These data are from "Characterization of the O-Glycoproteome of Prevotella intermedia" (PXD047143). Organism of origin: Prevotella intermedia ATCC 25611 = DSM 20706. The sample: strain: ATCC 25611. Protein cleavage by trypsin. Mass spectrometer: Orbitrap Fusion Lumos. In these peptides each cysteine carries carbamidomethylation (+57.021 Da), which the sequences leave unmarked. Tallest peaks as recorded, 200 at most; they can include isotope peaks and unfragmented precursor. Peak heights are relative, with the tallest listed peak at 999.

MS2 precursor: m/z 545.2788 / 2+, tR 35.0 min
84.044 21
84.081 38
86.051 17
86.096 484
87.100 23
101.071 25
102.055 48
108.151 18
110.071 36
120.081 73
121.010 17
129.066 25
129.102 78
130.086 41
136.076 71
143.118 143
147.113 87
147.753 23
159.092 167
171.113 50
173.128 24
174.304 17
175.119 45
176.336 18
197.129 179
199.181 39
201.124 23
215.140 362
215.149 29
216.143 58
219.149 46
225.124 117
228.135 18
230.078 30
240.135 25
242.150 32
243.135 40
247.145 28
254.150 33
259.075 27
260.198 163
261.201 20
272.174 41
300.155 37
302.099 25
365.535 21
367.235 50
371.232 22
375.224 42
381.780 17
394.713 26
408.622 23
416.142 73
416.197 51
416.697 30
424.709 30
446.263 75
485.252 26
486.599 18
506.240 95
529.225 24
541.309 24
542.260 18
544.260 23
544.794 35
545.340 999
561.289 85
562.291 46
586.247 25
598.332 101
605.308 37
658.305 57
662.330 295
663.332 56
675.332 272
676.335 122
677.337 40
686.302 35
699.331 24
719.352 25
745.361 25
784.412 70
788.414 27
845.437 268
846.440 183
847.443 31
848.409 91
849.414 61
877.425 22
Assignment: AGLWGVSM(+15.99)PR - 0.99
Calculated monoisotopic mass: 1088.5437 Da; Precursor error: -0.6 ppm; Observed mass: 1088.543 Da; Stretches of unproven order: A1-G2, S7-M8
Fragment ions: 86.096 imm. L/I, 662.330 y6, 159.092 imm. W, 598.332 y6-64, 506.240 y4, 848.409 y7, 784.412 y7-64, 849.414 y7 M+1, 663.332 y6 M+1, 416.197 y7-17^2, 175.119 y1, 272.174 y2, 605.308 y5, 242.150 b3, 424.709 y7^2, 416.697 y7-17^2 M+1, 485.252 b5, 101.071 a2, 129.066 b2, 541.309 y5-64, 87.100 imm. L/I M+1
Probably mixed in: ELGLNDADIK (2+, m/z 544.28): 147.113 y1, 243.135 b2, 260.198 y2, 300.155 b3, 375.224 y3, 446.263 y4, 561.289 y5, 675.332 y6, 788.414 y7, 845.437 y8